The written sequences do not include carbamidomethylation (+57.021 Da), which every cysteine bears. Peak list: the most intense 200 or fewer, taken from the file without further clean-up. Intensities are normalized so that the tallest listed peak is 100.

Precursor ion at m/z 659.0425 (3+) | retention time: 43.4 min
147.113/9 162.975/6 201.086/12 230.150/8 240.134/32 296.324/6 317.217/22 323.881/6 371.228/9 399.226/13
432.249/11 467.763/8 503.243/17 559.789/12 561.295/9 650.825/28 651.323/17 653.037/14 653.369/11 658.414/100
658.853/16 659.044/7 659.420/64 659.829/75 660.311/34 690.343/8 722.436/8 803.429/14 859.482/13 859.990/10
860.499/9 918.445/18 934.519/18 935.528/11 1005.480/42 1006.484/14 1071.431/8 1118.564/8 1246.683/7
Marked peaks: 147.113 = y1; 230.150 = a2; 240.134 = b2-H2O; 371.228 = b3; 467.763 = y8^2; 653.037 = p-H2O^3; 653.369 = p-H2O^3 iso1; 722.436 = y6; 859.482 = y15^2; 859.990 = y15^2 iso1; 860.499 = y15^2 iso2; 934.519 = y8; 935.528 = y8 iso1; 1246.683 = y11
Ranking:
1. EKIETKPSKPDYLVTVK - probable, 90%
Protein: YvrH (BATR1942_18425, A0ABM5M366); Protein positions: 209-225; Neutral mass: 1974.106 Da; Residues whose order the peaks leave open: E1-K2, E4-K6, P7-K9, P10-D11, Y12-V16
Likely co-fragmented peptide: EAISDLEEREK, charge 2, m/z 659.83; its peaks: 201.086 = b2; 561.295 = y4; 918.445 = y7; 1005.480 = y8; 1118.564 = y9

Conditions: Organism of origin: Bacillus atrophaeus ATCC 9372. Sample details: strain: ATCC 9372; material: spores; extract: SDS-PAGE single band, trypsin digest. The peptides result from digestion with trypsin. Acquisition was done on Q Exactive HF.